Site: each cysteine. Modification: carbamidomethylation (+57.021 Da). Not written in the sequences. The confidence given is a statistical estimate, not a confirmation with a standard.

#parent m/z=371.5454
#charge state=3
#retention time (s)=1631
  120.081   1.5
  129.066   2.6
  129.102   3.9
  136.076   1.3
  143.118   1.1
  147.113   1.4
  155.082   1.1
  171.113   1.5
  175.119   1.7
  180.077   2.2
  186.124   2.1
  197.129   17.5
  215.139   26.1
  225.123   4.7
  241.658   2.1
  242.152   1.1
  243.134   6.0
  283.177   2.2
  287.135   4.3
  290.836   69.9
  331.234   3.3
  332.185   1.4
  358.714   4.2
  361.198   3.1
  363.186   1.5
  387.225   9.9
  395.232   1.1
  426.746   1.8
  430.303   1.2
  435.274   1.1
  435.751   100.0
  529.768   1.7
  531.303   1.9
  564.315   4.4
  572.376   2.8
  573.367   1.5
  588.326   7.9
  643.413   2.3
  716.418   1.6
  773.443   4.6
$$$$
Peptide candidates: {"EIPGKGGIWR": "99%"}
Modifications: none
Elemental formula: C51H81N15O13
Theoretical neutral mass: 1111.6138 Da
Cleavages seen: 7 of 9
Neutral mass: 1111.614 Da
Order not fixed by the main ion series: E1-I2, G7-I8
Fragment matches: 175.12 = y_1, 361.20 = y_2, 531.30 = y_4, 588.33 = y_5, 716.42 = y_6, 358.71 = y_6^2, 773.44 = y_7, 387.23 = y_7^2, 435.75 = y_8^2, 290.84 = y_8^3, 243.13 = b_2, 225.12 = b_2-H2O, 564.32 = b_6-H2O, 215.14 = a_2, 143.12 = GI-CO internal, 155.08 = PG internal, 171.11 = GI internal, 186.12 = GK internal, 283.18 = PGK internal

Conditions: The sample: run type: standard. Fragmentation by HCD. Sample: chemically synthesised peptides.